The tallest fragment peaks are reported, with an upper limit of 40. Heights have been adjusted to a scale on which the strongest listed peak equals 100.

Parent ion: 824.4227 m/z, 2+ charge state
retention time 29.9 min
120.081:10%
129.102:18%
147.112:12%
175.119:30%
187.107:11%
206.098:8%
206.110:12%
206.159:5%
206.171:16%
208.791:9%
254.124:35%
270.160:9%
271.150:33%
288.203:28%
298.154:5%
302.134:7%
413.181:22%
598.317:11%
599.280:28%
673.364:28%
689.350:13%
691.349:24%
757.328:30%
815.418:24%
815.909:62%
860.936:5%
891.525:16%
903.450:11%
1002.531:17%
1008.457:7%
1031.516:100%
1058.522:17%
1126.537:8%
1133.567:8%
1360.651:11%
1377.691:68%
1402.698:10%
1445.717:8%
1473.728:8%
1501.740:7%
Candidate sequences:
1) NRPFMGSISQQNIR, probability 90%
Mass error: -0.2 ppm
Taxon: Homo sapiens
Measured neutral mass: 1646.831 Da
Identified fragments:
120.081:10% imm(F)
129.102:18% ?
147.112:12% ?
175.119:30% y1
187.107:11% ?
206.098:8% ?
206.110:12% ?
206.159:5% ?
206.171:16% ?
208.791:9% ?
254.124:35% b2-NH3
270.160:9% ?
271.150:33% b2
288.203:28% y2
298.154:5% ?
302.134:7% ?
413.181:22% ?
598.317:11% ?
599.280:28% ?
673.364:28% ?
689.350:13% y12++
691.349:24% ?
757.328:30% ?
815.418:24% precursor-H2O++
815.909:62% precursor-NH3++
860.936:5% ?
891.525:16% ?
903.450:11% b8
1002.531:17% y9
1008.457:7% ?
1031.516:100% ?
1058.522:17% ?
1126.537:8% ?
1133.567:8% y10
1360.651:11% b12
1377.691:68% y12
1402.698:10% ?
1445.717:8% ?
1473.728:8% b13
1501.740:7% ?

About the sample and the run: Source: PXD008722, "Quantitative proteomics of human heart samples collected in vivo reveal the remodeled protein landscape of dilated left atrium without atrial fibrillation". The sample was taken from Homo sapiens. Conditions of this sample: material: right atrium biopsy; clinical group: mitral valve regurgitation; fraction: 12. Enzyme: trypsin. The peptide ions were fragmented by HCD; the mass spectrometer was Q Exactive.